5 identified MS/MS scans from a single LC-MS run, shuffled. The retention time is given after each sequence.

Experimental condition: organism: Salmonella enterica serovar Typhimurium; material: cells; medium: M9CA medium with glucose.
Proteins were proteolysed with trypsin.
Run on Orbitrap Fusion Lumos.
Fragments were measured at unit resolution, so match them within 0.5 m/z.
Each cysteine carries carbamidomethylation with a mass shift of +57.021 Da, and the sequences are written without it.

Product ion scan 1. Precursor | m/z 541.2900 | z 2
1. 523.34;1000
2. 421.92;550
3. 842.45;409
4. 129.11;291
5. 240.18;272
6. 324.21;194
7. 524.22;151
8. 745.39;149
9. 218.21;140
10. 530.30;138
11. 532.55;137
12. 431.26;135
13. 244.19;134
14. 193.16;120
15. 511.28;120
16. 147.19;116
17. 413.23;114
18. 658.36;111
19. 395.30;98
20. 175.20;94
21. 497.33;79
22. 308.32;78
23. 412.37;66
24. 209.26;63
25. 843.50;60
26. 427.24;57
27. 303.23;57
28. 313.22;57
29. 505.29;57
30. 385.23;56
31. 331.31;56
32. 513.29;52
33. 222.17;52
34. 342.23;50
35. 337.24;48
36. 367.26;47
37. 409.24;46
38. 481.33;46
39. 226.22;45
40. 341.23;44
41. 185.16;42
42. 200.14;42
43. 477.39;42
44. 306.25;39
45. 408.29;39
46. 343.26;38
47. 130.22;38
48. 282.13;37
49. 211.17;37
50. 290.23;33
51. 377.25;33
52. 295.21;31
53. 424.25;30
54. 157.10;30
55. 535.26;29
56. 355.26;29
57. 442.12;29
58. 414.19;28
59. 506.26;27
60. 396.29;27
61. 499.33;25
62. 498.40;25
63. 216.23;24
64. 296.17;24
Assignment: (-17.03)-QKPSQVQQR (99%)
Marked peaks:
1. 523.34;1000 unknown
2. 421.92;550 y7 2+
3. 842.45;409 y7
4. 129.11;291 unknown
5. 240.18;272 b2
6. 324.21;194 unknown
7. 524.22;151 unknown
8. 745.39;149 y6
9. 218.21;140 unknown
10. 530.30;138 y4
11. 532.55;137 precursor-H2O 2+
12. 431.26;135 y3
13. 244.19;134 unknown
14. 193.16;120 unknown
15. 511.28;120 unknown
16. 147.19;116 unknown
17. 413.23;114 y3-H2O
18. 658.36;111 y5
19. 395.30;98 unknown
20. 175.20;94 y1
21. 497.33;79 unknown
22. 308.32;78 unknown
23. 412.37;66 unknown
24. 209.26;63 unknown
25. 843.50;60 y7 iso1
26. 427.24;57 unknown
27. 303.23;57 y2
28. 313.22;57 unknown
29. 505.29;57 unknown
30. 385.23;56 unknown
31. 331.31;56 unknown
32. 513.29;52 y4-NH3
33. 222.17;52 b2-H2O
34. 342.23;50 unknown
35. 337.24;48 b3
36. 367.26;47 unknown
37. 409.24;46 unknown
38. 481.33;46 unknown
39. 226.22;45 unknown
40. 341.23;44 unknown
41. 185.16;42 unknown
42. 200.14;42 unknown
43. 477.39;42 unknown
44. 306.25;39 unknown
45. 408.29;39 unknown
46. 343.26;38 unknown
47. 130.22;38 unknown
48. 282.13;37 unknown
49. 211.17;37 unknown
50. 290.23;33 unknown
51. 377.25;33 unknown
52. 295.21;31 unknown
53. 424.25;30 b4
54. 157.10;30 y1-H2O
55. 535.26;29 b5-NH3
56. 355.26;29 unknown
57. 442.12;29 unknown
58. 414.19;28 unknown
59. 506.26;27 unknown
60. 396.29;27 unknown
61. 499.33;25 unknown
62. 498.40;25 unknown
63. 216.23;24 unknown
64. 296.17;24 unknown
RT: 30.7 min

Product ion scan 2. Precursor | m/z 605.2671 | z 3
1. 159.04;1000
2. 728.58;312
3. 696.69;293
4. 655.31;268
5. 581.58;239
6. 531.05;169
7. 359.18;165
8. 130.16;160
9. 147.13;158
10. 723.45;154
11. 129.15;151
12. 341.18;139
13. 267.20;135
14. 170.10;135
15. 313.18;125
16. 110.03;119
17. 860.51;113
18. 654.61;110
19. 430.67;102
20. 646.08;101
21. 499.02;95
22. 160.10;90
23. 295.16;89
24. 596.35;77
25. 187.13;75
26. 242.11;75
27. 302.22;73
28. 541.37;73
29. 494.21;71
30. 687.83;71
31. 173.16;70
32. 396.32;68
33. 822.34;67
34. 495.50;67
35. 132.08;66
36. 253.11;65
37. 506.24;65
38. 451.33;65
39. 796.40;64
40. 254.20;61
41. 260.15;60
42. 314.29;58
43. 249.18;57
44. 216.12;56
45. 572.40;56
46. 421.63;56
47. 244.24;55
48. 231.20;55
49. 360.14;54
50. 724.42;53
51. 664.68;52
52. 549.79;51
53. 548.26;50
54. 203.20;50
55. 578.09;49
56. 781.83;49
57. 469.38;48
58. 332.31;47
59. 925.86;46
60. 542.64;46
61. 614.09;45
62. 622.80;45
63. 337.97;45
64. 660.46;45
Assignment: DGWM(+15.99)FTAEHTQSM(+15.99)LK (99%)
Marked peaks:
1. 159.04;1000 imm W
2. 728.58;312 y12 2+
3. 696.69;293 unknown
4. 655.31;268 y11 2+
5. 581.58;239 y10 2+
6. 531.05;169 y9 2+
7. 359.18;165 b3
8. 130.16;160 y1-NH3
9. 147.13;158 y1
10. 723.45;154 y6
11. 129.15;151 y1-H2O
12. 341.18;139 b3-H2O
13. 267.20;135 unknown
14. 170.10;135 unknown
15. 313.18;125 unknown
16. 110.03;119 imm H
17. 860.51;113 y7
18. 654.61;110 unknown
19. 430.67;102 y7 2+
20. 646.08;101 y11-H2O 2+
21. 499.02;95 unknown
22. 160.10;90 unknown
23. 295.16;89 unknown
24. 596.35;77 unknown
25. 187.13;75 unknown
26. 242.11;75 unknown
27. 302.22;73 unknown
28. 541.37;73 unknown
29. 494.21;71 y4
30. 687.83;71 unknown
31. 173.16;70 b2
32. 396.32;68 unknown
33. 822.34;67 unknown
34. 495.50;67 y8 2+
35. 132.08;66 unknown
36. 253.11;65 unknown
37. 506.24;65 b4
38. 451.33;65 unknown
39. 796.40;64 unknown
40. 254.20;61 unknown
41. 260.15;60 y2
42. 314.29;58 unknown
43. 249.18;57 unknown
44. 216.12;56 unknown
45. 572.40;56 unknown
46. 421.63;56 unknown
47. 244.24;55 unknown
48. 231.20;55 unknown
49. 360.14;54 b3 iso1
50. 724.42;53 y6 iso1
51. 664.68;52 unknown
52. 549.79;51 unknown
53. 548.26;50 unknown
54. 203.20;50 unknown
55. 578.09;49 unknown
56. 781.83;49 unknown
57. 469.38;48 unknown
58. 332.31;47 unknown
59. 925.86;46 unknown
60. 542.64;46 unknown
61. 614.09;45 unknown
62. 622.80;45 unknown
63. 337.97;45 unknown
64. 660.46;45 unknown
RT: 52.9 min

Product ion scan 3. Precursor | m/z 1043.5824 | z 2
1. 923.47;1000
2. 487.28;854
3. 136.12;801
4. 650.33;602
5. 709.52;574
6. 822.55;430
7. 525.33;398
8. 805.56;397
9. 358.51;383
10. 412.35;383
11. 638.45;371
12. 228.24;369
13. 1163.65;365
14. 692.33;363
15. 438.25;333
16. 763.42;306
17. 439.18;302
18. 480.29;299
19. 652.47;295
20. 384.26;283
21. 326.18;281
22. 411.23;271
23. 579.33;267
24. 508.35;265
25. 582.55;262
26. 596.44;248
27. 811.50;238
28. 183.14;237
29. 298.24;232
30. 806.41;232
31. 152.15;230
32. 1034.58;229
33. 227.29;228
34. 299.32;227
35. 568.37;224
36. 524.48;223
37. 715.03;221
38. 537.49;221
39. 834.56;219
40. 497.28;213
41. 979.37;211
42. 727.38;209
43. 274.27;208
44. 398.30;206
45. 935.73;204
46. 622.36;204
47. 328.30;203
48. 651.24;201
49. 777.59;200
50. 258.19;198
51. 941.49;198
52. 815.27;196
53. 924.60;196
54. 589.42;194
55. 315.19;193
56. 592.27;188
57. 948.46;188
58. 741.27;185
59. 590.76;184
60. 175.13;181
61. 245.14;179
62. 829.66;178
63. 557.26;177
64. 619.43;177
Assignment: LLANILALLNNPPYEYIAA (99%)
Marked peaks:
1. 923.47;1000 y8
2. 487.28;854 unknown
3. 136.12;801 imm Y
4. 650.33;602 unknown
5. 709.52;574 b7
6. 822.55;430 b8
7. 525.33;398 b5
8. 805.56;397 b8-NH3
9. 358.51;383 unknown
10. 412.35;383 b4
11. 638.45;371 b6
12. 228.24;369 unknown
13. 1163.65;365 b11
14. 692.33;363 unknown
15. 438.25;333 unknown
16. 763.42;306 unknown
17. 439.18;302 unknown
18. 480.29;299 unknown
19. 652.47;295 unknown
20. 384.26;283 a4
21. 326.18;281 unknown
22. 411.23;271 unknown
23. 579.33;267 unknown
24. 508.35;265 b5-NH3
25. 582.55;262 unknown
26. 596.44;248 unknown
27. 811.50;238 unknown
28. 183.14;237 unknown
29. 298.24;232 b3
30. 806.41;232 b8-NH3 iso1
31. 152.15;230 unknown
32. 1034.58;229 precursor-H2O 2+
33. 227.29;228 b2
34. 299.32;227 unknown
35. 568.37;224 unknown
36. 524.48;223 unknown
37. 715.03;221 unknown
38. 537.49;221 unknown
39. 834.56;219 unknown
40. 497.28;213 a5
41. 979.37;211 unknown
42. 727.38;209 unknown
43. 274.27;208 y3
44. 398.30;206 unknown
45. 935.73;204 b9
46. 622.36;204 unknown
47. 328.30;203 unknown
48. 651.24;201 unknown
49. 777.59;200 unknown
50. 258.19;198 unknown
51. 941.49;198 unknown
52. 815.27;196 unknown
53. 924.60;196 y8 iso1
54. 589.42;194 unknown
55. 315.19;193 unknown
56. 592.27;188 unknown
57. 948.46;188 unknown
58. 741.27;185 unknown
59. 590.76;184 unknown
60. 175.13;181 unknown
61. 245.14;179 unknown
62. 829.66;178 unknown
63. 557.26;177 unknown
64. 619.43;177 unknown
RT: 127.8 min

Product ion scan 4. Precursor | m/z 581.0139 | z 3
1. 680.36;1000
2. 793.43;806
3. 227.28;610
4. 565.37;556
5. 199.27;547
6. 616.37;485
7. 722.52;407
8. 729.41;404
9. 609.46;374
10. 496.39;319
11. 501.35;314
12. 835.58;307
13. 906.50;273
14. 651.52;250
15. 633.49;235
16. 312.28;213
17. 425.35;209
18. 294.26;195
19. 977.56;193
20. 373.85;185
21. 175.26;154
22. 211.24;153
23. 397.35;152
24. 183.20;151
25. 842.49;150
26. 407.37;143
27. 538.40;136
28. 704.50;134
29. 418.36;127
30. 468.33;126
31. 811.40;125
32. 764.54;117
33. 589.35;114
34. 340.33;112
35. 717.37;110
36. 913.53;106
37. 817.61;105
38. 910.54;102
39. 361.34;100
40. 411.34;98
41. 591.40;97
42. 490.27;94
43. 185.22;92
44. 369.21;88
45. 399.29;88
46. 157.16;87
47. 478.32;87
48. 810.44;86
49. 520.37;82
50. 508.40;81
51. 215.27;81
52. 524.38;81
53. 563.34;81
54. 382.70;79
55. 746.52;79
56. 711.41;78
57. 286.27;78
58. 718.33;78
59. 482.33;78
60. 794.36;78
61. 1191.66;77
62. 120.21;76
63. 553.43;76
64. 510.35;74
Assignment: ILLPLTLAILDGM(+15.99)SVR (99%)
Marked peaks:
1. 680.36;1000 y6
2. 793.43;806 y7
3. 227.28;610 b2
4. 565.37;556 y5
5. 199.27;547 a2
6. 616.37;485 unknown
7. 722.52;407 unknown
8. 729.41;404 unknown
9. 609.46;374 unknown
10. 496.39;319 unknown
11. 501.35;314 unknown
12. 835.58;307 b8
13. 906.50;273 y8
14. 651.52;250 b6
15. 633.49;235 b6-H2O
16. 312.28;213 a3
17. 425.35;209 unknown
18. 294.26;195 unknown
19. 977.56;193 y9
20. 373.85;185 unknown
21. 175.26;154 y1
22. 211.24;153 unknown
23. 397.35;152 y7 2+
24. 183.20;151 unknown
25. 842.49;150 unknown
26. 407.37;143 unknown
27. 538.40;136 unknown
28. 704.50;134 unknown
29. 418.36;127 b8 2+
30. 468.33;126 unknown
31. 811.40;125 unknown
32. 764.54;117 b7
33. 589.35;114 unknown
34. 340.33;112 b3
35. 717.37;110 unknown
36. 913.53;106 unknown
37. 817.61;105 b8-H2O
38. 910.54;102 unknown
39. 361.34;100 y3
40. 411.34;98 unknown
41. 591.40;97 unknown
42. 490.27;94 y4-H2O
43. 185.22;92 unknown
44. 369.21;88 unknown
45. 399.29;88 unknown
46. 157.16;87 y1-H2O
47. 478.32;87 unknown
48. 810.44;86 unknown
49. 520.37;82 unknown
50. 508.40;81 y4
51. 215.27;81 unknown
52. 524.38;81 unknown
53. 563.34;81 unknown
54. 382.70;79 unknown
55. 746.52;79 b7-H2O
56. 711.41;78 unknown
57. 286.27;78 unknown
58. 718.33;78 unknown
59. 482.33;78 unknown
60. 794.36;78 y7 iso1
61. 1191.66;77 y11
62. 120.21;76 unknown
63. 553.43;76 unknown
64. 510.35;74 unknown
RT: 108.2 min

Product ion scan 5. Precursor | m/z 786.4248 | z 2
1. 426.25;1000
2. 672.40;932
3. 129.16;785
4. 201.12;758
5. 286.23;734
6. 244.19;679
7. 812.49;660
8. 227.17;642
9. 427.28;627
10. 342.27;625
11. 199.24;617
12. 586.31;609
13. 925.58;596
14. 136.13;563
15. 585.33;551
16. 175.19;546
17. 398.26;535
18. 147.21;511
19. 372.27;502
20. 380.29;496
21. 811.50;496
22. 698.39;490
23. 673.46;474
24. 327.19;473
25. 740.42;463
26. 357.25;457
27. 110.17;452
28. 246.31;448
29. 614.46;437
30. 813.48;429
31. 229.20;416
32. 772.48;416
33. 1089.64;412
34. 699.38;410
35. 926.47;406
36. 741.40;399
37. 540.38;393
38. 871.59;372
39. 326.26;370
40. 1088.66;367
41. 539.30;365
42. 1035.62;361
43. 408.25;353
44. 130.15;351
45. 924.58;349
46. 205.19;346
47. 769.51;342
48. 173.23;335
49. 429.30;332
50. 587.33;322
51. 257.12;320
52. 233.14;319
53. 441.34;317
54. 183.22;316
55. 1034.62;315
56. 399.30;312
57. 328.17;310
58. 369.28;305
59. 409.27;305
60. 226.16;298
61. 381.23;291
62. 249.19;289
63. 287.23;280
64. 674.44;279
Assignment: (-17.03)-QNTVLYVVGQDKPK (95%)
Marked peaks:
1. 426.25;1000 b4
2. 672.40;932 y6
3. 129.16;785 y1-H2O
4. 201.12;758 unknown
5. 286.23;734 unknown
6. 244.19;679 y2
7. 812.49;660 unknown
8. 227.17;642 unknown
9. 427.28;627 unknown
10. 342.27;625 unknown
11. 199.24;617 unknown
12. 586.31;609 unknown
13. 925.58;596 unknown
14. 136.13;563 imm Y
15. 585.33;551 unknown
16. 175.19;546 unknown
17. 398.26;535 unknown
18. 147.21;511 y1
19. 372.27;502 y3
20. 380.29;496 unknown
21. 811.50;496 unknown
22. 698.39;490 unknown
23. 673.46;474 y6 iso1
24. 327.19;473 b3
25. 740.42;463 unknown
26. 357.25;457 unknown
27. 110.17;452 unknown
28. 246.31;448 unknown
29. 614.46;437 unknown
30. 813.48;429 unknown
31. 229.20;416 unknown
32. 772.48;416 unknown
33. 1089.64;412 unknown
34. 699.38;410 unknown
35. 926.47;406 unknown
36. 741.40;399 unknown
37. 540.38;393 unknown
38. 871.59;372 unknown
39. 326.26;370 unknown
40. 1088.66;367 unknown
41. 539.30;365 b5
42. 1035.62;361 unknown
43. 408.25;353 b4-H2O
44. 130.15;351 unknown
45. 924.58;349 unknown
46. 205.19;346 unknown
47. 769.51;342 unknown
48. 173.23;335 unknown
49. 429.30;332 unknown
50. 587.33;322 unknown
51. 257.12;320 unknown
52. 233.14;319 unknown
53. 441.34;317 unknown
54. 183.22;316 unknown
55. 1034.62;315 unknown
56. 399.30;312 unknown
57. 328.17;310 unknown
58. 369.28;305 unknown
59. 409.27;305 unknown
60. 226.16;298 b2
61. 381.23;291 unknown
62. 249.19;289 unknown
63. 287.23;280 unknown
64. 674.44;279 unknown
RT: 57.9 min